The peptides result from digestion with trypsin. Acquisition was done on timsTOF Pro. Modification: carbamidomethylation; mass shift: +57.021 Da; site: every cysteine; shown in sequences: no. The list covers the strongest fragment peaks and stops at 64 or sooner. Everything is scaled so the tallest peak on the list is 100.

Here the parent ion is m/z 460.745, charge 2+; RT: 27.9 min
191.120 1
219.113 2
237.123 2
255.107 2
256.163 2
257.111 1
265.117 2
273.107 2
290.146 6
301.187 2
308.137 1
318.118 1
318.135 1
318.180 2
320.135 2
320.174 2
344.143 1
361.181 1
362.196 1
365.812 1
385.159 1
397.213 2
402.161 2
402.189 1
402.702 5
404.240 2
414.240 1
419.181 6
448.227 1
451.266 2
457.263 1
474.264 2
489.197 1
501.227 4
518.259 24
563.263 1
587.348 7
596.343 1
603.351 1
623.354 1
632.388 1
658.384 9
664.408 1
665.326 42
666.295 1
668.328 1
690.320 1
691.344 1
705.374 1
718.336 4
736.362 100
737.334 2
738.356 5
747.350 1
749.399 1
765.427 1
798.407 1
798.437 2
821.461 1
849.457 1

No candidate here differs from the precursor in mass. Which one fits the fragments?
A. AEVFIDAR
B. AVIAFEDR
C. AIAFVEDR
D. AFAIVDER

Answer: C, AIAFVEDR. In terms of matched b and y ions, the counts are 3 for A, 3 for B, 7 for C and 5 for D.

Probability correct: 99%
Ions assigned: 290.146 y2; 419.181 y3; 518.259 y4; 665.326 y5; 736.362 y6; 849.457 y7; 256.163 b3; 402.161 y3-17; 501.227 y4-17; 191.120 internal AF-28; 219.113 internal AF; 318.180 internal AFV; 344.143 internal VED